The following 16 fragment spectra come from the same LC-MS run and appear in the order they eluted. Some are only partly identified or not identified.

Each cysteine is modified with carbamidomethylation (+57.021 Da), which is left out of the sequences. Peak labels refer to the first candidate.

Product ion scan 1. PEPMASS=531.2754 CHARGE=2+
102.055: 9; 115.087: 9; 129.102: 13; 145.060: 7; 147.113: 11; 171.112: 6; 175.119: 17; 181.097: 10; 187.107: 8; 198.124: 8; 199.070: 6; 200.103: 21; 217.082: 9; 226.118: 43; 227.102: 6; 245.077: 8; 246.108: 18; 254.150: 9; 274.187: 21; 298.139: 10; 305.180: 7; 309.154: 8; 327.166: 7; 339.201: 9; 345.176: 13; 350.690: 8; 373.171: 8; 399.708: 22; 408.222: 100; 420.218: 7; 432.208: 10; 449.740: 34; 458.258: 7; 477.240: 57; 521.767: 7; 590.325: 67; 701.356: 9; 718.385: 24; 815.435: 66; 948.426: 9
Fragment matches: 145.060 (b2), 171.112 (internal-LG), 175.119 (y1), 198.124 (internal-PQ-CO), 226.118 (internal-PQ), 246.108 (b3), 309.154 (internal-TPQ-H2O), 327.166 (internal-TPQ), 339.201 (internal-PQL), 350.690 (y7-H2O++), 399.708 (y8-NH3++), 408.222 (y8++), 420.218 (y4), 449.740 (y9-H2O++), 477.240 (y5), 521.767 (precursor-H2O++), 590.325 (y6), 701.356 (y7-NH3), 718.385 (y7), 815.435 (y8)
ID: SGTPQLGGTSR isolated at M+1, almost certain
Molecular formula: C42H73N15O17; Measured neutral mass: 1060.536 Da (M+1 peak); Residues whose order the peaks leave open: S1-G2, G8-S10

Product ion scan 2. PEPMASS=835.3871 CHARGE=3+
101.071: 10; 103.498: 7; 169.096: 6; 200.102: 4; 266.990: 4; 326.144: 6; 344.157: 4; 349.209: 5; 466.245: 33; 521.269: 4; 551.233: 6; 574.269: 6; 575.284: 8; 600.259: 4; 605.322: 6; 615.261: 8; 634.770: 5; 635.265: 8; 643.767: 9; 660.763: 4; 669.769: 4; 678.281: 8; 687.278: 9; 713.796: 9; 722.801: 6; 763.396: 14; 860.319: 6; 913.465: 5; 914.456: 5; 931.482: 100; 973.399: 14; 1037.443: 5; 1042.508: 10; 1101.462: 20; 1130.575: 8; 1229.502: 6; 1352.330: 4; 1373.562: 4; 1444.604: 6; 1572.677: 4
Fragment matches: 101.071 (immonium Q), 169.096 (internal-PA), 200.102 (internal-AQ), 344.157 (internal-QGSA), 349.209 (y3), 466.245 (y9++), 521.269 (y10-H2O++), 551.233 (b10++), 605.322 (y5), 615.261 (b11++), 634.770 (b12-H2O++), 635.265 (b12-NH3++), 643.767 (b12++), 678.281 (b13-H2O++), 687.278 (b13++), 713.796 (b14-H2O++), 722.801 (b14++), 763.396 (y7), 860.319 (b8), 913.465 (y9-H2O), 914.456 (y9-NH3), 931.482 (y9), 973.399 (b9), 1042.508 (y10-NH3), 1101.462 (b10), 1130.575 (y11), 1229.502 (b11), 1373.562 (b13), 1444.604 (b14), 1572.677 (b15)
ID: SSM(+15.99)QGSHELQQGSAQPAGTQQTTK isolated at M+1, highly likely
Molecular formula: C99H163N33O41S; Measured neutral mass: 2503.139 Da (M+1 peak); Residues whose order the peaks leave open: S1-E8, P16-A17, G18-T19, T22-K24

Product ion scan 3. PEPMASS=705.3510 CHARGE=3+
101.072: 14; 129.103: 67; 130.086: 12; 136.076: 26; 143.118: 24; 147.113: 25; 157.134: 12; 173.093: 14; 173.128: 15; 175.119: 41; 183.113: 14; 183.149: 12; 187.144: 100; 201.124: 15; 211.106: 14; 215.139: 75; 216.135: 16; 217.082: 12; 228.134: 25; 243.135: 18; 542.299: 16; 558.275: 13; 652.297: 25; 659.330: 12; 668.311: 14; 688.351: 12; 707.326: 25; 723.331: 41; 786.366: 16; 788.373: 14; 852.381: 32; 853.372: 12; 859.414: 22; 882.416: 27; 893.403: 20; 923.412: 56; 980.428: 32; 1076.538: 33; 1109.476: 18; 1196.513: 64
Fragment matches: 129.103 (y1-H2O), 130.086 (y1-NH3), 147.113 (y1), 216.135 (b2), 542.299 (b6), 652.297 (y6), 723.331 (y7), 852.381 (y8), 859.414 (y9-CH4SO), 923.412 (y9), 1076.538 (b12)
ID: SKPASAPPPADGIAEAGDM(+15.99)SVK isolated at M+2, highly likely
Molecular formula: C89H146N24O33S; Measured neutral mass: 2113.031 Da (M+2 peak); Residues whose order the peaks leave open: S1-K2, P3-A6, P7-G12, G17-V21

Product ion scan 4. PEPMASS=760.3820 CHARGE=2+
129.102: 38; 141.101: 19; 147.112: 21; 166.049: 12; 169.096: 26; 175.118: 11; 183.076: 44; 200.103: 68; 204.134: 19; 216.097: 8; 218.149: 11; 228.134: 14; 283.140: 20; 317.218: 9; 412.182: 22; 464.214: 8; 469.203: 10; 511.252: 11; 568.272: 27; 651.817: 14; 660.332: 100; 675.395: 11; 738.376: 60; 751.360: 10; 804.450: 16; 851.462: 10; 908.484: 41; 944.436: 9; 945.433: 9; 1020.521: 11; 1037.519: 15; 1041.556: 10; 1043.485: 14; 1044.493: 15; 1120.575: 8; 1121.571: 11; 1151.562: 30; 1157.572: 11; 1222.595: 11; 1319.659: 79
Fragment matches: 129.102 (y1-H2O), 141.101 (internal-PA-CO), 147.112 (y1), 169.096 (internal-PA), 183.076 (b2-NH3), 200.103 (b2), 204.134 (y2), 228.134 (internal-GIG), 283.140 (internal-PAN), 412.182 (internal-PANE), 469.203 (internal-PANEG), 511.252 (y5), 568.272 (y6), 651.817 (y14-NH3++), 660.332 (y14++), 738.376 (y8), 751.360 (precursor-NH3++), 851.462 (y9), 908.484 (y10), 1037.519 (y11), 1151.562 (y12), 1222.595 (y13), 1319.659 (y14)
ID: AQPANEGIGLGGSYGK isolated at M+1, almost certain
Molecular formula: C65H103N19O23; Measured neutral mass: 1518.749 Da (M+1 peak); Residues whose order the peaks leave open: A1-Q2, G9-L10, G12-Y14

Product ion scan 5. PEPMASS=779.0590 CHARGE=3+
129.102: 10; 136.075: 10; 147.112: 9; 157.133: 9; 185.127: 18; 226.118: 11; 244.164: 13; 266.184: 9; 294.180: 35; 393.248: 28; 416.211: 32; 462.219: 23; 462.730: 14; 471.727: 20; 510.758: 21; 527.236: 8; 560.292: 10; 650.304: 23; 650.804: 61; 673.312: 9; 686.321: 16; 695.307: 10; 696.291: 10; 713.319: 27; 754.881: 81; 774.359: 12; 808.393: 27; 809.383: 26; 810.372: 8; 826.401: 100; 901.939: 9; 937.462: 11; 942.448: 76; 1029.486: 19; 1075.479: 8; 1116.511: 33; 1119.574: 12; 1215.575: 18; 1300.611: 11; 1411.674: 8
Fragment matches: 129.102 (y1-H2O), 147.112 (y1), 294.180 (internal-PPV), 393.248 (internal-PPVV), 416.211 (y4), 471.727 (y10++), 510.758 (b10++), 560.292 (b11++), 673.312 (y7), 695.307 (b7-H2O), 696.291 (b7-NH3), 713.319 (b7), 754.881 (y16++), 774.359 (y8), 808.393 (b8-H2O), 826.401 (b8), 942.448 (y10), 1029.486 (y11), 1116.511 (y12), 1119.574 (b11), 1215.575 (y13)
ID: QSSHSSVIPPVVSSPATAADGPDK isolated at M+1, highly likely
Molecular formula: C99H160N28O37; Measured neutral mass: 2334.155 Da (M+1 peak); Residues whose order the peaks leave open: Q1-V7, P15-A16, A18-D20, G21-D23

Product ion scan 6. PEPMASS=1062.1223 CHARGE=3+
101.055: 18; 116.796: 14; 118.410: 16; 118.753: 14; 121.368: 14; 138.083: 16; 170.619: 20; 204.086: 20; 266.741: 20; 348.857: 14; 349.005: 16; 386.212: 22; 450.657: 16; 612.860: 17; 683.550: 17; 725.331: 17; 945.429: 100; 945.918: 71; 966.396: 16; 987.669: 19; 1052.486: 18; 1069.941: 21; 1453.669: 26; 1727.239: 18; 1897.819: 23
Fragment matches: 386.212 (y3), 725.331 (y12++), 945.429 (y16++), 1052.486 (y18++)
ID: VAGYDDENSEDVPVEDGDEDEKVQYPNR isolated at M+1, about even
Measured neutral mass: 3183.345 Da (M+1 peak)

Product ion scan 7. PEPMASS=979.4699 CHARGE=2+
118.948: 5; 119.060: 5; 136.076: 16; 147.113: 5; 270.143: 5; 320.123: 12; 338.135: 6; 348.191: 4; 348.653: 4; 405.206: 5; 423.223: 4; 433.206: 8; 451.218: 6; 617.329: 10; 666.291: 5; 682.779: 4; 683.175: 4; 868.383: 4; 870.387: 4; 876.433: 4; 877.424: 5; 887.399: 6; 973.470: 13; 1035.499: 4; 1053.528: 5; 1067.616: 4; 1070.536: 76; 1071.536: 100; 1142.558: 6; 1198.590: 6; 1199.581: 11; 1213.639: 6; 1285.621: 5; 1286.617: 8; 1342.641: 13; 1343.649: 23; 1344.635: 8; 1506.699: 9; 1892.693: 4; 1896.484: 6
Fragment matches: 136.076 (immonium Y), 147.113 (y1), 320.123 (b3-H2O), 338.135 (b3), 423.223 (a4), 433.206 (b4-H2O), 451.218 (b4), 666.291 (y6), 868.383 (b9-H2O), 876.433 (y8), 973.470 (y9), 1070.536 (y10), 1071.536 (y10 isotope), 1198.590 (y12), 1285.621 (y13), 1286.617 (y13 isotope), 1342.641 (y14), 1343.649 (y14 isotope)
ID: YSSLYGSGAPPPLSSESEK isolated at M+2, almost certain
Molecular formula: C86H130N20O32; Measured neutral mass: 1956.925 Da (M+2 peak); Residues whose order the peaks leave open: Y1-S3, G8-A9, P12-L13, S14-E18

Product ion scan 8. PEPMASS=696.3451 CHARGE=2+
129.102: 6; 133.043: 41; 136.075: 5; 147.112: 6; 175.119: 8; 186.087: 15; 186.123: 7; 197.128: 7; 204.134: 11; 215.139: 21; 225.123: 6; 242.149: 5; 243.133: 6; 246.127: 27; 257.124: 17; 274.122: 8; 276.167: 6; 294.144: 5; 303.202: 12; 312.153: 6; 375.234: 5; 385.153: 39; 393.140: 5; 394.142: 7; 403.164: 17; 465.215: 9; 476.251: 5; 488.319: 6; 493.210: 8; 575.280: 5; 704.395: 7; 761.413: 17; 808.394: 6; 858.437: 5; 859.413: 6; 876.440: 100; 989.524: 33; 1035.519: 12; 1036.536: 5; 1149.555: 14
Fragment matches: 133.043 (immonium C(cam)), 175.119 (y1), 215.139 (a2), 225.123 (b2-H2O), 243.133 (b2), 246.127 (internal-LC-CO), 274.122 (internal-LC), 276.167 (y2), 375.234 (y3), 385.153 (b3-H2O), 403.164 (b3), 488.319 (y4), 575.280 (y10++), 704.395 (y6), 761.413 (y7), 858.437 (y8-H2O), 859.413 (y8-NH3), 876.440 (y8), 989.524 (y9), 1149.555 (y10)
ID: ELCIN(+0.98)GSELVTR, almost certain
Molecular formula: C57H98N16O22S; Measured neutral mass: 1390.676 Da; Residues whose order the peaks leave open: E1-L2, S7-E8

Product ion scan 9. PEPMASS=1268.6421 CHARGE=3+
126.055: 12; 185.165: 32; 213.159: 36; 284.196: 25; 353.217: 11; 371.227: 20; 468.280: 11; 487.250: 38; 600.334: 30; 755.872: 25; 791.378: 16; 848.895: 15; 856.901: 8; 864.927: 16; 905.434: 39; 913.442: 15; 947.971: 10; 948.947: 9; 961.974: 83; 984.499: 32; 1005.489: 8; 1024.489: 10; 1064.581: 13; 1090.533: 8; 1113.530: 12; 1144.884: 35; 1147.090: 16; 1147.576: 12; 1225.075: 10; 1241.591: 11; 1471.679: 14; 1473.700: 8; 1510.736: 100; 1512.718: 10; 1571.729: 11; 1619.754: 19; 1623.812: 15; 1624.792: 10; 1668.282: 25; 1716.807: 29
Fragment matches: 185.165 (a2), 213.159 (b2), 284.196 (b3), 353.217 (b4-H2O), 371.227 (b4), 468.280 (b5), 487.250 (y4), 600.334 (y5), 755.872 (y14++), 984.499 (y9), 1090.533 (b20++), 1113.530 (y10), 1147.090 (b21++), 1241.591 (y11), 1510.736 (y14), 1623.812 (y15)
ID: VIASPPPPPEQHDEKETVDILPTAQEPTADLPQDK isolated at M+1, highly likely
Molecular formula: C167H264N42O59; Measured neutral mass: 3802.904 Da (M+1 peak); Residues whose order the peaks leave open: V1-I2, P6-I20, P22-A24, P27-D30, P32-K35

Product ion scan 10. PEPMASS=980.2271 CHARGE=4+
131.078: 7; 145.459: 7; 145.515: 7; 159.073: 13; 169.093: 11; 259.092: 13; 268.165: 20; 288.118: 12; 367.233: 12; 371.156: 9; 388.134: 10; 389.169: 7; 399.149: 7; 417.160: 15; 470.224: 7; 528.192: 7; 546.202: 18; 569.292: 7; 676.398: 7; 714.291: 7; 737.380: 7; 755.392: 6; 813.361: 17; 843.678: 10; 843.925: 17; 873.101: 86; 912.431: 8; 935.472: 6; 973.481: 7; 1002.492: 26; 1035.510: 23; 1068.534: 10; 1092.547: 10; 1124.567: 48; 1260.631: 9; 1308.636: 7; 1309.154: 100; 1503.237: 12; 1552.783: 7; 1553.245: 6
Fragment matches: 259.092 (internal-EE), 268.165 (internal-PAV), 288.118 (b3), 367.233 (internal-PAVV), 388.134 (internal-EEE), 389.169 (a4), 399.149 (b4-H2O), 417.160 (b4), 528.192 (b5-H2O), 546.202 (b5), 569.292 (internal-PAVVSD), 676.398 (y6), 714.291 (b7), 813.361 (b8), 873.101 (y24+++), 912.431 (b9), 973.481 (y27+++), 1002.492 (y28+++), 1035.510 (y29+++), 1068.534 (y30+++), 1092.547 (y10), 1124.567 (y32+++), 1260.631 (y23++), 1308.636 (y12), 1309.154 (y24++), 1503.237 (y28++), 1552.783 (y29++)
ID: SAEEEPAVVSDSVPPTTEAARDEIKTDETADVTTLSR isolated at M+1, highly likely
Molecular formula: C162H266N44O68; Measured neutral mass: 3916.879 Da (M+1 peak); Residues whose order the peaks leave open: S1-E3, P6-A7, D11-V13, P15-K25, T26-D27, E28-D31, V32-R37

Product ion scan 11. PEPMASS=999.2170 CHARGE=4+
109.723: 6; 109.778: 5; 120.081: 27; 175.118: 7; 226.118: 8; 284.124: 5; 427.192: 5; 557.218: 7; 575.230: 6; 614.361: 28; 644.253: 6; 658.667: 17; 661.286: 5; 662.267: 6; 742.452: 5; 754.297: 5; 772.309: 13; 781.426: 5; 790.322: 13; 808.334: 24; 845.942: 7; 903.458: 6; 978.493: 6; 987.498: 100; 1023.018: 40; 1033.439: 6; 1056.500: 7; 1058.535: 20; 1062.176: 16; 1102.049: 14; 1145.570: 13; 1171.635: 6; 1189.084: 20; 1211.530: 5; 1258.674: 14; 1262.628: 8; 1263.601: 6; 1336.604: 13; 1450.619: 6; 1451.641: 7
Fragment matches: 120.081 (immonium F), 175.118 (y1), 226.118 (internal-QP), 284.124 (internal-PAD), 427.192 (internal-PQSN), 575.230 (b6-H2O), 614.361 (y5), 658.667 (y18+++), 662.267 (b7-H2O), 742.452 (y6), 781.426 (y14++), 790.322 (b8-H2O), 808.334 (b8), 845.942 (y15++), 903.458 (y16++), 978.493 (y18-H2O++), 987.498 (y18++), 1023.018 (y19++), 1033.439 (b10), 1058.535 (y20++), 1062.176 (y30+++), 1102.049 (y21++), 1145.570 (y22++), 1171.635 (y10), 1189.084 (y23++), 1258.674 (y11), 1262.628 (y24++), 1450.619 (b14-H2O)
ID: TDSSTTSQPQSNSFFSSSAAPADEFGVSATEQKPLTQR isolated at M+2, highly likely
Molecular formula: C168H259N47O66; Measured neutral mass: 3992.839 Da (M+2 peak); Residues whose order the peaks leave open: T1-Q8, P9-Q10, S11-F14, P21-A22, F25-V27, A29-Q32, P34-Q37

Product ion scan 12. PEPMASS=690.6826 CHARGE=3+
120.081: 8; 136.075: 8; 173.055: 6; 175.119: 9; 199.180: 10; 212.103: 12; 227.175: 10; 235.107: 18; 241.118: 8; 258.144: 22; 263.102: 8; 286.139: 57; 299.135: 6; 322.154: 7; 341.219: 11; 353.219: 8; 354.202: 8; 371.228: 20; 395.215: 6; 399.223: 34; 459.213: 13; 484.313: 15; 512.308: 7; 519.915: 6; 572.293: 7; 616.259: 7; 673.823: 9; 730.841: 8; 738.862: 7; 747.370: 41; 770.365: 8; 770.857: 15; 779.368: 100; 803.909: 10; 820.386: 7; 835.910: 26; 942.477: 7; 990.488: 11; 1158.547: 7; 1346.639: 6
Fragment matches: 173.055 (b2), 175.119 (y1), 199.180 (internal-LL-CO), 212.103 (internal-PN), 227.175 (internal-LL), 258.144 (a3), 286.139 (b3), 299.135 (internal-PNS), 322.154 (y2), 371.228 (a4), 395.215 (y3-CH4SO), 399.223 (b4), 459.213 (y3), 484.313 (a5), 512.308 (b5), 572.293 (y4), 616.259 (internal-PNSTTD), 673.823 (y11++), 730.841 (y12++), 747.370 (y13-CH4SO++), 770.365 (y13-H2O++), 770.857 (y13-NH3++), 779.368 (y13++), 803.909 (y14-CH4SO++), 835.910 (y14++), 942.477 (y7), 1158.547 (y9), 1346.639 (y11)
ID: N(+0.98)GLLLPNSTTDQELLHM(+15.99)R isolated at M+1, highly likely
Molecular formula: C87H145N25O31S; Measured neutral mass: 2069.026 Da (M+1 peak); Residues whose order the peaks leave open: N1-G2, S8-T9, T10-D11, Q12-L14

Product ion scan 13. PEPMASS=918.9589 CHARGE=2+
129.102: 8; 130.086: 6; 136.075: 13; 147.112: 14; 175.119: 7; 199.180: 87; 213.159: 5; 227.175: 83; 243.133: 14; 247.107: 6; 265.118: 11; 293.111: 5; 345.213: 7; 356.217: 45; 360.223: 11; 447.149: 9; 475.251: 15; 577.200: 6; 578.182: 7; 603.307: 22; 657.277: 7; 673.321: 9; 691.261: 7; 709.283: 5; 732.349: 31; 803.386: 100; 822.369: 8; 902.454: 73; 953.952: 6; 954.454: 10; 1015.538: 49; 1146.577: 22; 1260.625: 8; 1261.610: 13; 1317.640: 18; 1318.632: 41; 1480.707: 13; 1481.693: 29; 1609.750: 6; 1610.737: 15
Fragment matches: 129.102 (y1-H2O), 130.086 (y1-NH3), 136.075 (immonium Y), 147.112 (y1), 199.180 (a2), 213.159 (internal-LV), 227.175 (b2), 243.133 (internal-LE), 265.118 (internal-EY-CO), 293.111 (internal-EY), 356.217 (b3), 360.223 (y3), 475.251 (y4), 603.307 (y5), 673.321 (b6-H2O), 732.349 (y6), 803.386 (y7), 822.369 (b7), 902.454 (y8), 1015.538 (y9), 1146.577 (y10), 1261.610 (y11), 1318.632 (y12), 1481.693 (y13), 1610.737 (y14)
ID: LLEYGN(+0.98)MLVAEQDNVK, highly likely
Molecular formula: C80H129N19O28S; Measured neutral mass: 1835.903 Da; Residues whose order the peaks leave open: N14-V15

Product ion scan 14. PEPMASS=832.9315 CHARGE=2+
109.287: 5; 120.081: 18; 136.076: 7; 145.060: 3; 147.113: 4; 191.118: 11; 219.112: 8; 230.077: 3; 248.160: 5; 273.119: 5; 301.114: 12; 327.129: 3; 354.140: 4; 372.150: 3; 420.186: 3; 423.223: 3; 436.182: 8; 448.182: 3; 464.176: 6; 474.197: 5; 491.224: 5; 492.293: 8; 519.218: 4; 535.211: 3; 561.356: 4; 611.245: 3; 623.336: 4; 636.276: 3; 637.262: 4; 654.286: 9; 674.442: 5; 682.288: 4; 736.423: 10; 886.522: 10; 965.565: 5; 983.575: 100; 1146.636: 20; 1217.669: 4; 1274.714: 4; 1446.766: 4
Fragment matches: 120.081 (immonium F), 136.076 (immonium Y), 147.113 (y1), 191.118 (a2), 219.112 (b2), 230.077 (internal-N(+0.98)GG), 248.160 (y2), 301.114 (internal-AN(+0.98)GG), 420.186 (a5), 423.223 (internal-PPDL), 448.182 (b5), 491.224 (a6), 492.293 (y9++), 519.218 (b6), 561.356 (y5), 623.336 (internal-PPDLSL), 654.286 (a7), 674.442 (y6), 682.288 (b7), 886.522 (y8), 965.565 (y9-H2O), 983.575 (y9), 1146.636 (y10), 1217.669 (y11)
ID: FAN(+0.98)GGAYPPDLSLITK, almost certain
Molecular formula: C77H117N17O24; Measured neutral mass: 1663.848 Da; Residues whose order the peaks leave open: F1-A2, N3-G5, P9-D10, S12-I14

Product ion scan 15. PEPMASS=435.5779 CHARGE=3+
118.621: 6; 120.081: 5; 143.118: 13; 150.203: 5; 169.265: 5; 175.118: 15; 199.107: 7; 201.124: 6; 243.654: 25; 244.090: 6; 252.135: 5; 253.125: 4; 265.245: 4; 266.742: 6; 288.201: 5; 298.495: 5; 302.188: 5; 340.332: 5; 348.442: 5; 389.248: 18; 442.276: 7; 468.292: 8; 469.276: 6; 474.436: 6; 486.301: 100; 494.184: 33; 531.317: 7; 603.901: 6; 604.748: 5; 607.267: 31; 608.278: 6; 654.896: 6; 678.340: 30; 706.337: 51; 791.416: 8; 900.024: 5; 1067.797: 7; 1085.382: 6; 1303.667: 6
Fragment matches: 175.118 (y1), 199.107 (internal-PT), 243.654 (y4++), 244.090 (b2), 288.201 (y2), 389.248 (y3), 468.292 (y4-H2O), 469.276 (y4-NH3), 486.301 (y4), 494.184 (b4), 531.317 (y9++), 607.267 (b5), 678.340 (a6), 706.337 (b6)
ID: DQLDIVIPTIR with a sodium ion in place of a proton (+21.982 Da) (unlocalised), highly likely
Measured neutral mass: 1303.712 Da

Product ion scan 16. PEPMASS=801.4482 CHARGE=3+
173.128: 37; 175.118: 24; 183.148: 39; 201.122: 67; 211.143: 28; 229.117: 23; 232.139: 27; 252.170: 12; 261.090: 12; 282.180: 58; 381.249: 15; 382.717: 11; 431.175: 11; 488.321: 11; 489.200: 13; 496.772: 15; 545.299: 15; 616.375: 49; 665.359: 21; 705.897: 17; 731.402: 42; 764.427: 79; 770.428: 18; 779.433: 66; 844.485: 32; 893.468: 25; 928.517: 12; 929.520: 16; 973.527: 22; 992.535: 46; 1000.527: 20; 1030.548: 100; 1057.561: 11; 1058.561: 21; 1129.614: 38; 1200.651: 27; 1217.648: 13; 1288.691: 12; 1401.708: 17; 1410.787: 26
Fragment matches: 175.118 (y1), 183.148 (internal-IP-CO), 201.122 (a2), 211.143 (internal-IP), 229.117 (b2), 282.180 (internal-PIA), 381.249 (internal-VPIA), 488.321 (y4), 496.772 (b9++), 545.299 (b10++), 616.375 (y6), 665.359 (internal-PKDPIN), 705.897 (y14++), 731.402 (y7), 779.433 (b7), 844.485 (y8), 893.468 (b8), 973.527 (y9), 992.535 (b9), 1030.548 (y10), 1129.614 (y11), 1200.651 (y12), 1410.787 (y14)
ID: DIPKDPINVPIAVGEIN(+0.98)GATVLR, almost certain
Molecular formula: C107H180N28O34; Measured neutral mass: 2401.323 Da; Residues whose order the peaks leave open: D1-I2, P3-I7, G18-A19, T20-L22

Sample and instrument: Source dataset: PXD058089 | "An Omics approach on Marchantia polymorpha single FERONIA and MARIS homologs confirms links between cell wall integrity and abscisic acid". Material from Marchantia polymorpha was analysed. Proteins were subjected to digestion with trypsin. Tandem mass spectra were obtained on Q Exactive Plus by means of HCD fragmentation.